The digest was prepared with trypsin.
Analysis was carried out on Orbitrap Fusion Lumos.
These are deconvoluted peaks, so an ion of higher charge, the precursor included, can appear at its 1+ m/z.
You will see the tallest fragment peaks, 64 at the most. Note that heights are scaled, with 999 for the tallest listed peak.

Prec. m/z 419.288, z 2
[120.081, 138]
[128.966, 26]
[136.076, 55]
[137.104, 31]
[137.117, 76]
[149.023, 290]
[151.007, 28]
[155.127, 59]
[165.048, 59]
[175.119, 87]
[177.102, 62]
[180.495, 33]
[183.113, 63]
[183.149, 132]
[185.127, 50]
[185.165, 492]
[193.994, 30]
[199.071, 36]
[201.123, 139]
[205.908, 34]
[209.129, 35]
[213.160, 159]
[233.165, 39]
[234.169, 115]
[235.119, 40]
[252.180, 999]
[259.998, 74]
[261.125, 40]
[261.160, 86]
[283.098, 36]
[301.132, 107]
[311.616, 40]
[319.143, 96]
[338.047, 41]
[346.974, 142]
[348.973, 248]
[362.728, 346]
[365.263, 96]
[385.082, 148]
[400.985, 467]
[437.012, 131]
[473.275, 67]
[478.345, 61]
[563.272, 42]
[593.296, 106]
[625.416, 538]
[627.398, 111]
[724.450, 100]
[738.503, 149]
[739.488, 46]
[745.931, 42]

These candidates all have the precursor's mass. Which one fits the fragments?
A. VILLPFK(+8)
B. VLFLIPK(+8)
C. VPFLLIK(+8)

B, i.e. VLFLIPK(+8).

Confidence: confident
Peak annotations: 120.081 [immonium F], 137.117 [y1-H2O], 155.127 [y1], 185.165 [a2], 213.160 [b2], 233.165 [int. LF-CO], 234.169 [y2-H2O], 252.180 [y2], 261.160 [int. LF], 365.263 [y3], 478.345 [y4], 625.416 [y5], 738.503 [y6]